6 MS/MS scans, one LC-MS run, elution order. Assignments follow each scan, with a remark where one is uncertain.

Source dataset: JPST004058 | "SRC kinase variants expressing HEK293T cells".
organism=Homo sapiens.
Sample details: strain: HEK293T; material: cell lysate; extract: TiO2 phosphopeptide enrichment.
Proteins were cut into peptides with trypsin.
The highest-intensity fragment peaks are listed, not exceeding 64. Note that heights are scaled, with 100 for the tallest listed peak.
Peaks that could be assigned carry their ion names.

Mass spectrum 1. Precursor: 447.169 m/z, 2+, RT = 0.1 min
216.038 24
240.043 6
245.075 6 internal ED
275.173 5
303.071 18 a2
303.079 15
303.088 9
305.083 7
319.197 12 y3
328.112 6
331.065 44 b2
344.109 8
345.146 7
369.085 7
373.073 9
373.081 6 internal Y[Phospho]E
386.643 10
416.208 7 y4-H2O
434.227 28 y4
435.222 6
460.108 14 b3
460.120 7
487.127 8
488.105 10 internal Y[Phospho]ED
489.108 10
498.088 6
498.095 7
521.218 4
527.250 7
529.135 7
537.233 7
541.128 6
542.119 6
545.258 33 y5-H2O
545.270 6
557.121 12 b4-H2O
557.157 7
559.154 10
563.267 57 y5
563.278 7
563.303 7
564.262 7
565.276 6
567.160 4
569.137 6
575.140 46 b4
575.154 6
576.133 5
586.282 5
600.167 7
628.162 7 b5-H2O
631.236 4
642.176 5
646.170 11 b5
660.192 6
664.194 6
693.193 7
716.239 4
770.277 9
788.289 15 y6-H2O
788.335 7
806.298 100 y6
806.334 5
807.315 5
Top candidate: SY[Phospho]EDATK (99%)

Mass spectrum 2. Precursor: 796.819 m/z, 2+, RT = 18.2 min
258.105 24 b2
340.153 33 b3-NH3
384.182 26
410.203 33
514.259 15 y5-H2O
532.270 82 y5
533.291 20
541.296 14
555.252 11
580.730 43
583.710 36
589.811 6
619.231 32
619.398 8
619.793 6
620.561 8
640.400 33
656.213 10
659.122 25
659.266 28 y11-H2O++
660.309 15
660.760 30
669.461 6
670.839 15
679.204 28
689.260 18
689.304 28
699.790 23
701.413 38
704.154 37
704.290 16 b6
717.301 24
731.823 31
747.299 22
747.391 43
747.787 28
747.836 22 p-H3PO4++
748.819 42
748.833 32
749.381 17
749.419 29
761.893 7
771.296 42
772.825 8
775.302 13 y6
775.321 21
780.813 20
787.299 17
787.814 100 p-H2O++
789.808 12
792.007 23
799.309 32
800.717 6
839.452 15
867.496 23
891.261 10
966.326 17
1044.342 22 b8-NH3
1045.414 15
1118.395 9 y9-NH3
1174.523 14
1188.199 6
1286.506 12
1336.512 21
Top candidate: QEVTDMNY[Phospho]PSNKS (90%)

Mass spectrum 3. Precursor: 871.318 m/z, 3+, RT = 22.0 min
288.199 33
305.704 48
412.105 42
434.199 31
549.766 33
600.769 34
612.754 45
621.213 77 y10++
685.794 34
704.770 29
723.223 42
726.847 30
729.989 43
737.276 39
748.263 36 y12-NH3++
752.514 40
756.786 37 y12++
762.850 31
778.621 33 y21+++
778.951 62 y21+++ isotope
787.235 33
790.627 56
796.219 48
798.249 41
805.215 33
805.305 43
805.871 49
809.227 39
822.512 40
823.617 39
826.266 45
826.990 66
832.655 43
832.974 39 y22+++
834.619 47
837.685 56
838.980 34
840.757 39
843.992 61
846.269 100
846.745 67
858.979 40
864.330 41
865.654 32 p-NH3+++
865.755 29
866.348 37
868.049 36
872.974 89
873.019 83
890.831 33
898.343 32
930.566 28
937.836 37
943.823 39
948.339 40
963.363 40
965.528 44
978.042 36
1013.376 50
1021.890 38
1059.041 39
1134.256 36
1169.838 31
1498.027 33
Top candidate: DYGPGSYGGMDRDY[Phospho]GHGSY[Phospho]GGQR (20%) or DY[Phospho]GPGSYGGMDRDY[Phospho]GHGSYGGQR (10%) or DY[Phospho]GPGSY[Phospho]GGMDRDYGHGSYGGQR (10%) or DY[Phospho]GPGSYGGMDRDYGHGSY[Phospho]GGQR (5%) or other (55%)
The site of the modification is ambiguous.

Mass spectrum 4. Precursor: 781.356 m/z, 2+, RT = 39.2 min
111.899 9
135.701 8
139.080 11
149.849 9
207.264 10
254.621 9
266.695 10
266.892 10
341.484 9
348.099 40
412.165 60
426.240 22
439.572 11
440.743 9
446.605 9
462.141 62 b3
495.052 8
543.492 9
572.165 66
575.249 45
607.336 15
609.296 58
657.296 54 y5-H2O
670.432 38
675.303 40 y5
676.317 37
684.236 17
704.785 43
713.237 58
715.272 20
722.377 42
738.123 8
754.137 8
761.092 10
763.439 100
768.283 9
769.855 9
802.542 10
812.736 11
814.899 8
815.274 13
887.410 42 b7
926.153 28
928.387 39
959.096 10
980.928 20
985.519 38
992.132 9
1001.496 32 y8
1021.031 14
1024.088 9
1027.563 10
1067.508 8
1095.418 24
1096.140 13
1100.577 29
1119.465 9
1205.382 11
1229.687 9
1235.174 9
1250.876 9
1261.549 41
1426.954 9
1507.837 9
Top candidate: AFY[Phospho]VNVLNEEQR (90%)

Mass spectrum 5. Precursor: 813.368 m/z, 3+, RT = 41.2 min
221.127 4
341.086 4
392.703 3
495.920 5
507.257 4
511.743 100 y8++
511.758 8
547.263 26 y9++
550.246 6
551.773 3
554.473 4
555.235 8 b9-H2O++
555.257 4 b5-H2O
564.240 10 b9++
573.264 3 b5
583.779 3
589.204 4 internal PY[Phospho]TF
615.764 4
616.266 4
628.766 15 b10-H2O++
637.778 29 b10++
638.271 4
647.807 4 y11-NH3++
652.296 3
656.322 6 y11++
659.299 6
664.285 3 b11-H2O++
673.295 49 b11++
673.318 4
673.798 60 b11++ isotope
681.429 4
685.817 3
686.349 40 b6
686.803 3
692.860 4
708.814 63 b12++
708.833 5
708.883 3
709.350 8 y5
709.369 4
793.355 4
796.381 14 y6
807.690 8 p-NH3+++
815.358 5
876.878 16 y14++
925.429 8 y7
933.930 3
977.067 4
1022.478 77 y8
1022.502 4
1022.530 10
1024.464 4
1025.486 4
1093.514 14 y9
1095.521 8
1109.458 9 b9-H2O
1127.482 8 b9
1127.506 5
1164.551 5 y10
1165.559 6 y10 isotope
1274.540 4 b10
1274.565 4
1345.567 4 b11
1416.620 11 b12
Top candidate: ATRDELPY[Phospho]TFAAPESYEELR (90%)

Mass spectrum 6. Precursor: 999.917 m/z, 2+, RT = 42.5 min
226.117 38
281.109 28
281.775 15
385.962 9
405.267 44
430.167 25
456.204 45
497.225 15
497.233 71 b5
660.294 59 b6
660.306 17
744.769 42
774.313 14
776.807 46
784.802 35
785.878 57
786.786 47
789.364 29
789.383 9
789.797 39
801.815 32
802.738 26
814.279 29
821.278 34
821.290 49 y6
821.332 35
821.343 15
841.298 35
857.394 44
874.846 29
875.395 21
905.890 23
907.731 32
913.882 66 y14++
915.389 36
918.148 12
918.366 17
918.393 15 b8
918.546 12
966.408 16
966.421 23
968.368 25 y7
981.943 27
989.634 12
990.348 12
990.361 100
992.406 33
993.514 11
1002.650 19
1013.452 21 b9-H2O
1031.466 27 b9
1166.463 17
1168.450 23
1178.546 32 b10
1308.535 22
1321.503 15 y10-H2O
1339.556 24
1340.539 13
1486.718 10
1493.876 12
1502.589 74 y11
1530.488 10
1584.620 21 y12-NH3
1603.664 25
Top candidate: GDPQVYEELFSY[Phospho]SC[Carbamidomethyl]PK (90%)